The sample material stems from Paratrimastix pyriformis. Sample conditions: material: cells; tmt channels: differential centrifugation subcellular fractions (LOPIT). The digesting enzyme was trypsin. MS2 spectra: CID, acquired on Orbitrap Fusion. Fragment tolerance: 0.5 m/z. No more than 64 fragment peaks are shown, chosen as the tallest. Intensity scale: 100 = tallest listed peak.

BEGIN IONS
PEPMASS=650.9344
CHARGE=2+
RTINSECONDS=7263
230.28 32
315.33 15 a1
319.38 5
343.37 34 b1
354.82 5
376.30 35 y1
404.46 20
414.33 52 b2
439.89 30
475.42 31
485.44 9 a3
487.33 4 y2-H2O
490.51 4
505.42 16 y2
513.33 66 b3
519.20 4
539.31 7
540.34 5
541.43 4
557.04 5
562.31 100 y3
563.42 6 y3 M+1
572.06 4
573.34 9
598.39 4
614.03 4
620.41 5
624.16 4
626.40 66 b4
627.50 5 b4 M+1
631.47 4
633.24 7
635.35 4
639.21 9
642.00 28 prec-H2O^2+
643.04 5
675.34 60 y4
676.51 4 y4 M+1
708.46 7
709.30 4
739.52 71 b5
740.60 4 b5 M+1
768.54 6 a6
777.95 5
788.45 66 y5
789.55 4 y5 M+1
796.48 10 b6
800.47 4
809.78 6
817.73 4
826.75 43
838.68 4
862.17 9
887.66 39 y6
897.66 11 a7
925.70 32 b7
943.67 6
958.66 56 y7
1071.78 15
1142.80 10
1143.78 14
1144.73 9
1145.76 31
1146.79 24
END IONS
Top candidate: (tmt)-LAVLLGEK(tmt) (99%)
Mods: a TMT 6/10/11-plex tag on the N-terminus and a TMT 6/10/11-plex tag on K8; Theoretical neutral mass: 1299.8532 Da; Explained intensity: 66%; Bonds covered: 7 of 7; From protein: Cytoplasmic dynein 2 heavy chain 1 (PAPYR_7166, A0ABQ8UF30); Residues: 150-157; Measured neutral mass: 1299.854 Da; Residues the ladder does not order: none